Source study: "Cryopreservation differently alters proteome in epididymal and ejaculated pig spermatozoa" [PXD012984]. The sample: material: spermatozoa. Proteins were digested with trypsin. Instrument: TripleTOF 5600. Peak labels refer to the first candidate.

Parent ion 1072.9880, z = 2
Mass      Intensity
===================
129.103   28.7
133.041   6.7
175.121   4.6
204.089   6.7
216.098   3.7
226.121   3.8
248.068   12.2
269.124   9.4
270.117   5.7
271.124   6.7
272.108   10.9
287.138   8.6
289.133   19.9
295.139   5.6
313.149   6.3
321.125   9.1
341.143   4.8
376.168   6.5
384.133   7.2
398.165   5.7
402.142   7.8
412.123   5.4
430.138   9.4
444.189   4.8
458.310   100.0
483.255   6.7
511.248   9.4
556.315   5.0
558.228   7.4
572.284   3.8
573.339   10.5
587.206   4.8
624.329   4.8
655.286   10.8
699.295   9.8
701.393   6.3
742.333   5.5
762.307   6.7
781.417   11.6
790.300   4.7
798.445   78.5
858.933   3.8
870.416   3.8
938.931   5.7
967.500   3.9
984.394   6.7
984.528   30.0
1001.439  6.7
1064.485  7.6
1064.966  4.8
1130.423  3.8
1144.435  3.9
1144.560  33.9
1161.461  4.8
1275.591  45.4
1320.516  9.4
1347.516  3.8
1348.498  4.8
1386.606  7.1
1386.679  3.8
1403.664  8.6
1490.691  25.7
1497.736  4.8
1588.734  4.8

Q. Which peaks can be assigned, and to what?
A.
- y1, 175.121
- internal SQ, 216.098
- internal PQ, 226.121
- internal SC(+57.02), 248.068
- internal C(+57.02)K, 289.133
- internal PSQ-H2O, 295.139
- internal PSQ, 313.149
- internal SC(+57.02)K, 376.168
- internal PQDG, 398.165
- a4, 402.142
- b4-H2O, 412.123
- b4, 430.138
- internal PSQM, 444.189
- y4, 458.310
- internal PQDGL, 511.248
- y5-NH3, 556.315
- b5, 558.228
- y5, 573.339
- b6, 655.286
- y6, 701.393
- b7, 742.333
- y7-NH3, 781.417
- internal PSQMC(+57.02)W, 790.300
- y7, 798.445
- y8-NH3, 967.500
- b9-NH3, 984.394
- y8, 984.528
- prec-NH3^2, 1064.485
- b10-NH3, 1144.435
- y9, 1144.560
- b10, 1161.461
- y10, 1275.591
- b11, 1347.516
- y11-NH3, 1386.606
- y11, 1403.664
- y12, 1490.691

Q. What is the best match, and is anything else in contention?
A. (-17.03)-QASC(+57.02)KPSQMC(+57.02)WPQDGLIR [0.99]

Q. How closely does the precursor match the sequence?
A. That is an error of +0.6 ppm, since the calculated m/z is 1072.9874.

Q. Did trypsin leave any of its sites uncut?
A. Missed sites: 0.

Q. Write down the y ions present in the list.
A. y1, y4, y5, y6, y7, y8, y9, y10, y11 and y12.

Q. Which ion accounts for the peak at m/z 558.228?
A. The ion b5 accounts for m/z 558.228: the first 5 residues (QASCK), charge 1+.